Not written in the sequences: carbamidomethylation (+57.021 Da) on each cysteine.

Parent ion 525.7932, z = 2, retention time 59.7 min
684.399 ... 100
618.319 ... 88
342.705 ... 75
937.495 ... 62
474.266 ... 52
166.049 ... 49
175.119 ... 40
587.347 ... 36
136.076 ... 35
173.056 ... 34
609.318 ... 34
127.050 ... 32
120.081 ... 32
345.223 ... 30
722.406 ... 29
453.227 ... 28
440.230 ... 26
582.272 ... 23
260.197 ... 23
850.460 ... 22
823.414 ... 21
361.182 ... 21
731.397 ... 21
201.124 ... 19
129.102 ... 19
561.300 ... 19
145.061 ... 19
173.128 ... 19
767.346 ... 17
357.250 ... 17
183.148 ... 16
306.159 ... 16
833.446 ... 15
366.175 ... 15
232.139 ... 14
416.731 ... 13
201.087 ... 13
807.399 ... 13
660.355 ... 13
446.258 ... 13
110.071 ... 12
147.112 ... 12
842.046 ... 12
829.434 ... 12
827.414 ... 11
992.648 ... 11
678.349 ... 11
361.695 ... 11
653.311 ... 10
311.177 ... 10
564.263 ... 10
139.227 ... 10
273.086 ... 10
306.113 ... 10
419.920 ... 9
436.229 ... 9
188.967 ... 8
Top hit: ISQLYGELK [almost certain]
Modified residues: none | Elemental formula: C48H79N11O15 | Bonds covered: 7 of 8 | Observed mass: 1049.572 Da
What each peak is: 147.11 -> y(1) +K, 260.20 -> y(2) +L, 446.26 -> y(4) +GE, 609.32 -> y(5) +Y, 722.41 -> y(6) +L, 850.46 -> y(7) +Q, 937.50 -> y(8) +S, 201.12 -> b(2) +IS, 129.10 -> y(1)-18, 833.45 -> y(7)-17, 416.73 -> y(7)-18^2, 173.13 -> a(2), 136.08 -> imm Y

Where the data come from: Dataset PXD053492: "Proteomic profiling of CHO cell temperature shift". Taxonomy: Cricetulus griseus. Sample conditions: strain: CHO-K1 (monoclonal antibody producing); material: cells; medium: SFM-II; treatment: temperature shift to 31 °C. The digesting enzyme was trypsin. Fragmentation by HCD; spectra measured on Orbitrap Eclipse.